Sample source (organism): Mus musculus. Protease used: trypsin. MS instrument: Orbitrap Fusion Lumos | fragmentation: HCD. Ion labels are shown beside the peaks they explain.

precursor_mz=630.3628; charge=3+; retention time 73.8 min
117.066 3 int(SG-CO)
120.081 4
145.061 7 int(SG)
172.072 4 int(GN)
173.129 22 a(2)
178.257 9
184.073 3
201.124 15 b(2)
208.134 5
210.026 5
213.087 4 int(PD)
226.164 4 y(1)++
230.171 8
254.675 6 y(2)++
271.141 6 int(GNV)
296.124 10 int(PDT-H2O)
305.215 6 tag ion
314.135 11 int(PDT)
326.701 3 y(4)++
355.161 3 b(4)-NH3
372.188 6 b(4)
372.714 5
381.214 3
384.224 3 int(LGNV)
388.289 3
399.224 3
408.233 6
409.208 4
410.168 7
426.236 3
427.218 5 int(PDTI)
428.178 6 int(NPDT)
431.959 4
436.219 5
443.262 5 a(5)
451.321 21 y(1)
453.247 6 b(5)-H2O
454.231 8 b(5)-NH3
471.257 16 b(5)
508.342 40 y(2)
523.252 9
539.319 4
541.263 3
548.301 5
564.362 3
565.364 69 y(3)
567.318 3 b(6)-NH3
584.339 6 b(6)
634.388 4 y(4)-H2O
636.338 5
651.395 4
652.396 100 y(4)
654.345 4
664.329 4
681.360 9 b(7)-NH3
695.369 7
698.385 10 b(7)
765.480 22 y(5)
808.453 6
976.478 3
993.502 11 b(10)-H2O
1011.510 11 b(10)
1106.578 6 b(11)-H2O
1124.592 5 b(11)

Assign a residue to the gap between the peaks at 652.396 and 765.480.
Gap of 113.084 observed, consistent with residue mass 113.084 for leucine or isoleucine (L/I).

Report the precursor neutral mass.
It comes to 1888.067 Da, via (m/z − 1.00728) × 3.

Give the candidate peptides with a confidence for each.
SLGNVINPDTIISGGK[TMTpro]
ID confidence: high, 99%

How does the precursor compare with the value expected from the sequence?
m/z (calc) = 630.3603; error = +4.0 ppm.